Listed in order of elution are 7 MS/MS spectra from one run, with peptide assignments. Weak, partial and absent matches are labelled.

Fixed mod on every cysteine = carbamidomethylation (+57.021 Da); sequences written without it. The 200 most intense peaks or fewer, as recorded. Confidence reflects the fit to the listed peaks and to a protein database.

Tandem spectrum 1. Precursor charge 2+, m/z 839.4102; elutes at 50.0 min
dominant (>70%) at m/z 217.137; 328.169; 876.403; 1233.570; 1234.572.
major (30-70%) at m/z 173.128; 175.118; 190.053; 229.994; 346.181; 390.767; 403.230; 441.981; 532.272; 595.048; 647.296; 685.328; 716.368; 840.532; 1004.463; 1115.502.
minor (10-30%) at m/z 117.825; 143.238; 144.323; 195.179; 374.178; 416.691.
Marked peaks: [(175.118, "y1"), (217.137, "a2"), (328.169, "b3-18"), (346.181, "b3"), (403.230, "y3"), (532.272, "y4"), (647.296, "y5"), (876.403, "y7"), (1004.463, "y8"), (1115.502, "y9-17"), (1233.570, "y10"), (1234.572, "y10 13C")]
Top candidate: MLTVTQQTQDEVER (99%)
Molecular formula: C68H116N20O27S
Calculated mass: 1676.8039 Da
Observed mass: 1676.806 Da
Stretches of unproven order: M1-T3, T5-Q6, T8-Q9, V12-E13

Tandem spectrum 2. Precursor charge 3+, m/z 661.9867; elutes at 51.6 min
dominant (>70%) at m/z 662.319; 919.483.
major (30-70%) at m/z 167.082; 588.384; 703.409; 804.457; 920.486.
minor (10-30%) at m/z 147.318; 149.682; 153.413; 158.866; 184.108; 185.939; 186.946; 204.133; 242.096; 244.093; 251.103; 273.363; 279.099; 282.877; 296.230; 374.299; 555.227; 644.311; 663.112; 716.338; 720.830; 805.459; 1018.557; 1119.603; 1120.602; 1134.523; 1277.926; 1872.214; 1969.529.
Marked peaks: [(242.096, "b2-18"), (588.384, "y5"), (703.409, "y6"), (804.457, "y7"), (805.459, "y7 13C"), (919.483, "y8"), (920.486, "y8 13C"), (1018.557, "y9"), (1119.603, "y10"), (1120.602, "y10 13C")]
Top candidate: QMYDQAQTVDTDALRTK (90%)
Molecular formula: C82H134N24O31S
Calculated mass: 1982.9368 Da
Observed mass: 1982.938 Da
Stretches of unproven order: Q1-Q7, A13-K17

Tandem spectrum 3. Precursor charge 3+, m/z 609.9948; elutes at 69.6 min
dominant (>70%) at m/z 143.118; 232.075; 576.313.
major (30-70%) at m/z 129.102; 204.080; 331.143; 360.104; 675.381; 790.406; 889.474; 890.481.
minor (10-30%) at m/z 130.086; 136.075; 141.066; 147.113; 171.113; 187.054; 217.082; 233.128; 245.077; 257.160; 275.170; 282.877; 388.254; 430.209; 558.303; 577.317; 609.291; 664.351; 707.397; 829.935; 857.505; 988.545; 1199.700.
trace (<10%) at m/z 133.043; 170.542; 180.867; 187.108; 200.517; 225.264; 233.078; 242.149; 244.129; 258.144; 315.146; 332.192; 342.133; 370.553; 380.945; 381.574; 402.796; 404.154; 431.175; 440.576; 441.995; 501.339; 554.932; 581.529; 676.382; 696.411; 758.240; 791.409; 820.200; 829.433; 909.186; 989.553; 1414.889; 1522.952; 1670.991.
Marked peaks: [(129.102, "y1-18"), (130.086, "y1-17"), (143.118, "a2"), (147.113, "y1"), (171.113, "b2"), (257.160, "y2-18"), (258.144, "a3"), (275.170, "y2"), (360.104, "int(DED)"), (388.254, "y3"), (501.339, "y4"), (707.397, "y12^2"), (829.433, "y14^2"), (829.935, "y14^2 13C"), (857.505, "y7"), (1199.700, "y10")]
Top candidate: AVDEDVVDKDQILLQK (99%)
Molecular formula: C79H134N20O29
Calculated mass: 1826.9626 Da
Observed mass: 1826.963 Da
Stretches of unproven order: A1-V2, D3-E4, D5-V6, V7-K9, D10-I12

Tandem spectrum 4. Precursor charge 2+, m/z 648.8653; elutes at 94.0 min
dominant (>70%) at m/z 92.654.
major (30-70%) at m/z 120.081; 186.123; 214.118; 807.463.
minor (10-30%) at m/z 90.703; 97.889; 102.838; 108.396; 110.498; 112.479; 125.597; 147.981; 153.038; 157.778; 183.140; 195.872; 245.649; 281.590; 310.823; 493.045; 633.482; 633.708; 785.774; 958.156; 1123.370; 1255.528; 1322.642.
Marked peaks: [(186.123, "a2"), (214.118, "b2"), (807.463, "y7")]
Top candidate: NVLYPSISIYK (60%)
Observed mass: 1295.716 Da

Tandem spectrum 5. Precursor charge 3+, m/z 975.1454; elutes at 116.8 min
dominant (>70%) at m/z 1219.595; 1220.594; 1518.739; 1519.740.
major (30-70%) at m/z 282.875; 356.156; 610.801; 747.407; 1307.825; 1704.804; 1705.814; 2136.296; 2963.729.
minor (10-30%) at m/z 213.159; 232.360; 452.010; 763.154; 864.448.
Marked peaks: [(213.159, "b2"), (356.156, "int(PSGN)"), (864.448, "y7"), (1219.595, "y11"), (1220.594, "y11 13C"), (1518.739, "b13"), (1519.740, "b13 13C"), (1704.804, "b14"), (1705.814, "b14 13C")]
Top candidate: VLEEFSRQVDSIDWPSGNPETINYK (60%)
Observed mass: 2922.414 Da

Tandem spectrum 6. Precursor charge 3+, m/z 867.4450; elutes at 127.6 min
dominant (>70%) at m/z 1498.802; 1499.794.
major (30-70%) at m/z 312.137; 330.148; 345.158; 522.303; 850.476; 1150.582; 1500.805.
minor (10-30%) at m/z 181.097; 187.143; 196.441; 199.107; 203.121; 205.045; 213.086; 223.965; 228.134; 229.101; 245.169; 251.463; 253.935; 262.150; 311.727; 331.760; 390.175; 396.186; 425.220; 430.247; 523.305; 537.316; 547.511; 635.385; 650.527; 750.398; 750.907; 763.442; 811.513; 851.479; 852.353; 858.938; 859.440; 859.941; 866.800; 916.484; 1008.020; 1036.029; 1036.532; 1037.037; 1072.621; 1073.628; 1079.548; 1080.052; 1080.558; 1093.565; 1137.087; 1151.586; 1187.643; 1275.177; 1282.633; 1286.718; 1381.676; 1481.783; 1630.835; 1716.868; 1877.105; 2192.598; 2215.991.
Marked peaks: [(229.101, "b2"), (312.137, "b3-18"), (330.148, "b3"), (425.220, "b4-18"), (811.513, "y7"), (858.938, "y15^2"), (859.440, "y15^2 13C"), (859.941, "y15^2 13C2"), (1036.029, "y19^2"), (1036.532, "y19^2 13C"), (1037.037, "y19^2 13C2"), (1072.621, "y9"), (1073.628, "y9 13C"), (1079.548, "y20^2"), (1080.052, "y20^2 13C"), (1080.558, "y20^2 13C2"), (1187.643, "y10"), (1286.718, "y11"), (1481.783, "y13-17"), (1498.802, "y13"), (1499.794, "y13 13C"), (1500.805, "y13 13C2"), (1716.868, "y15")]
Top candidate: MPTISGPSLSMPDVDFNLRGPQLK (90%)
Molecular formula: C114H186N30O35S2
Calculated mass: 2599.3138 Da
Observed mass: 2599.313 Da
Stretches of unproven order: M1-P2, G6-L9, S10-M11, P12-D13, F16-N17, L18-K24
Looks chimeric with: MVNISEQFGPTDMGNESQIFISR [z=3] - y2 262.150, b3 345.158, y4 522.303, y5 635.385, y6 763.442, y7 850.476, y9 1093.565, y10 1150.582

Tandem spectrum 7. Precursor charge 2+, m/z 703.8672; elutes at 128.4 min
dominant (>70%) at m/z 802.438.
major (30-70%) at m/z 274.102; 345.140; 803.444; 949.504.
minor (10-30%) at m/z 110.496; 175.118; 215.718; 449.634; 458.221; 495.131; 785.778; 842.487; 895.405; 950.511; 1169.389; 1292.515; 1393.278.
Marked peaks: [(175.118, "y1"), (274.102, "b3"), (345.140, "b4"), (458.221, "b5"), (802.438, "y8"), (803.444, "y8 13C"), (949.504, "y9"), (950.511, "y9 13C")]
Top candidate: (+42.01)-SSGALFPSLVSGSR (90%)
Molecular formula: C61H99N17O21
Calculated mass: 1405.7201 Da
Observed mass: 1405.720 Da
Stretches of unproven order: S1-G3, P7-S13

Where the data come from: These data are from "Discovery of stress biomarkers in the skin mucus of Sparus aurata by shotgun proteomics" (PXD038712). This sample is of Sparus aurata origin. Experimental condition: material: skin mucus; treatment: hypoxia. Protein digestion was performed with trypsin. The instrument in this experiment was Q Exactive.